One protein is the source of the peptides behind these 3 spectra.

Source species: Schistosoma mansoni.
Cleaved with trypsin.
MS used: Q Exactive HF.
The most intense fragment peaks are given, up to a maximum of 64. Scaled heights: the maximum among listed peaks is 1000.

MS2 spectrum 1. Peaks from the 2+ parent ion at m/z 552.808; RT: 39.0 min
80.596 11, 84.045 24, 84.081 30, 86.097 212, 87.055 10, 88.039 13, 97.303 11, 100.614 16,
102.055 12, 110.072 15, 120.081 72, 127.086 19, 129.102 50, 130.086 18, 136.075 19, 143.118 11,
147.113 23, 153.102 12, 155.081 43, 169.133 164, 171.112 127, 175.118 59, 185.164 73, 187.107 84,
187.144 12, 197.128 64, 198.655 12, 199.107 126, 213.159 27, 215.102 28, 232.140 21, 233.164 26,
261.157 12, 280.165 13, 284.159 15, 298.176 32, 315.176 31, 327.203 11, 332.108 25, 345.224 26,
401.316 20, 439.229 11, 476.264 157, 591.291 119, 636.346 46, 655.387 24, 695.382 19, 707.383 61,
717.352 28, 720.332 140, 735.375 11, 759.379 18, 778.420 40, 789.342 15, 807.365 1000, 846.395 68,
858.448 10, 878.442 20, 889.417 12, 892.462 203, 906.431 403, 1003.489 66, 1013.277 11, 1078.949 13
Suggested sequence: LVNAANIYAR [98%]
What each peak is: imm L/I (86.097), imm N (87.055), imm Y (136.075), y(1) (175.118), a(2) (185.164), b(2) (213.159), b(3) (327.203), y(5) (636.346), y(6) (707.383), y(7) (778.420), y(8) (892.462)
Likely interfering peptide: TPVSEDMLGR (2+, m/z 552.77): b(2) (199.107), y(2) (232.140), b(3) (298.176), y(3) (345.224), y(4) (476.264), y(5) (591.291), y(6) (720.332), y(7) (807.365), y(8) (906.431), y(9) (1003.489)

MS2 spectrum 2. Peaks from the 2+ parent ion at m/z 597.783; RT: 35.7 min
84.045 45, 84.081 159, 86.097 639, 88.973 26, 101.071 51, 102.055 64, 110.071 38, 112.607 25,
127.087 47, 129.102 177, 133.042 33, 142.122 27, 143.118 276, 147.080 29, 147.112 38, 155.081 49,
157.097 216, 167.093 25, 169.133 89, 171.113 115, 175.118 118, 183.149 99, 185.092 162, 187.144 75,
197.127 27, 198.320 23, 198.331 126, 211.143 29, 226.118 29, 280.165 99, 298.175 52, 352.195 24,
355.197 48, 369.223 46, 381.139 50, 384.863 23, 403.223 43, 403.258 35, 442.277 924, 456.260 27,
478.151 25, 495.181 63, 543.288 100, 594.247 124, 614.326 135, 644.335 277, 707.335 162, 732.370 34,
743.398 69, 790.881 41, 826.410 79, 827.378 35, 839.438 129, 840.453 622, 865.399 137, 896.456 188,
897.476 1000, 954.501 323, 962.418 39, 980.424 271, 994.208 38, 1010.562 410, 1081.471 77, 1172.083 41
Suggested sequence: LTDSALVC(cam)C(cam)R [99%]
What each peak is: imm L/I (86.097), imm C(cam) (133.042), y(1) (175.118), a(2) (187.144), b(2)-H2O (197.127), y(3)-NH3 (478.151), y(3) (495.181), y(4) (594.247), y(5) (707.335), y(7) (865.399), y(8)-H2O (962.418), y(8) (980.424), y(9) (1081.471)
Likely interfering peptide: SPLGPVTSSPPR (2+, m/z 597.83): b(2) (185.092), b(3) (298.175), b(4) (355.197), y(3) (369.223), y(5) (543.288), y(6) (644.335), y(7) (743.398), y(8) (840.453), y(9) (897.476), y(10) (1010.562)

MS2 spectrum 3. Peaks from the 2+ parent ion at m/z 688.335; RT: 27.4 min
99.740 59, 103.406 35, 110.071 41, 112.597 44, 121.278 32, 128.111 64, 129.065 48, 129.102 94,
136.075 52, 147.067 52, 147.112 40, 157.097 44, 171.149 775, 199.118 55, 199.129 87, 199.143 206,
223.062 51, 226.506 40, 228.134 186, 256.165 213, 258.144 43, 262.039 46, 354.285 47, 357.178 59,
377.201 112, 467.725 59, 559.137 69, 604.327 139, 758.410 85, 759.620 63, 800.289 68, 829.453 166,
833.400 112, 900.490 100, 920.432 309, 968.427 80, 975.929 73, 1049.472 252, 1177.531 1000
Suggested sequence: VVGAESNDNLTEK [99%]
What each peak is: GA internal (129.065), y(1)-H2O (129.102), y(1) (147.112), VG internal (157.097), a(2) (171.149), b(2) (199.143), NL internal (228.134), b(3) (256.165), y(2)-H2O (258.144), VGAE internal (357.178), y(3) (377.201), y(5) (604.327), y(7) (833.400), y(8) (920.432), y(9) (1049.472), y(11) (1177.531)

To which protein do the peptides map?
Pre-mRNA processing protein prp39-related (A0A3Q0KT32).

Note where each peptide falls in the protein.
LVNAANIYAR (143-152), LTDSALVCCR (423-432), VVGAESNDNLTEK (552-564).

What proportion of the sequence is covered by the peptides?
Together they cover 33 out of 1045 residues (3%).